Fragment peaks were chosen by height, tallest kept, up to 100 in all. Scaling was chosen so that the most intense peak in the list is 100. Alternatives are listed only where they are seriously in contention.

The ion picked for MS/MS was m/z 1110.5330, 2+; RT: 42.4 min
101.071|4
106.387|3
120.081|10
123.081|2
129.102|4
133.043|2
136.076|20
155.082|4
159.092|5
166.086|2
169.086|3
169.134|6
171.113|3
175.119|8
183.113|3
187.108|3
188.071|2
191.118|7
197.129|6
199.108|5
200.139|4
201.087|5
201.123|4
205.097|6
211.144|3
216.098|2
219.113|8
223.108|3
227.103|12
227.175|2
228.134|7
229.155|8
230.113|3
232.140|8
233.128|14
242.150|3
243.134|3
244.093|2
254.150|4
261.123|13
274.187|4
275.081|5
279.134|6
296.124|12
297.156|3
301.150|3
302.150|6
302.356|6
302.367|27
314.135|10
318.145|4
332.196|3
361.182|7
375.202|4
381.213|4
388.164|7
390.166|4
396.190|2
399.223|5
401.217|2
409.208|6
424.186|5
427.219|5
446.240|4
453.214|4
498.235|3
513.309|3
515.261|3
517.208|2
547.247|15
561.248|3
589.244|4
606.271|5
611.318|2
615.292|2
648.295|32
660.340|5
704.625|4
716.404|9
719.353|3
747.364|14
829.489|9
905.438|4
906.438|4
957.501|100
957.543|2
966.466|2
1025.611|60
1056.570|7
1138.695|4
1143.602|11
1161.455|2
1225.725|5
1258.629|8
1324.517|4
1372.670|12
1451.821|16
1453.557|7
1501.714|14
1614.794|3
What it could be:
1. AFLNC[+57.0215]IENDSVPLVTGEEGR, very strong
PTMs: carbamidomethylation on C5
Chemical formula: C94H150N26O34S
Error: -0.6 ppm
Cleavages seen: 16 of 19
Precursor neutral mass: 2219.051 Da
Explained peaks:
120.08	immonium F
133.04	immonium C(cam)
175.12	y1
191.12	a2
219.11	b2
232.14	y2
332.20	b3
361.18	y3
375.20	int(FLN)
388.16	int(LNC[+57.0215])
446.24	b4
517.21	int(NC[+57.0215]IE)
547.25	y5
589.24	b5-NH3
606.27	b5
648.30	y6
719.35	b6
747.36	y7
957.50	y9
1056.57	y10
1143.60	y11
1258.63	y12
1372.67	y13
1501.71	y14
1614.79	y15

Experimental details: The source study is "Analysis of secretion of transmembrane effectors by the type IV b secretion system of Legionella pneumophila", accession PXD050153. Taxon: Legionella pneumophila. Proteins were cut into peptides with trypsin. Tandem mass spectra were obtained on Q Exactive by means of HCD fragmentation.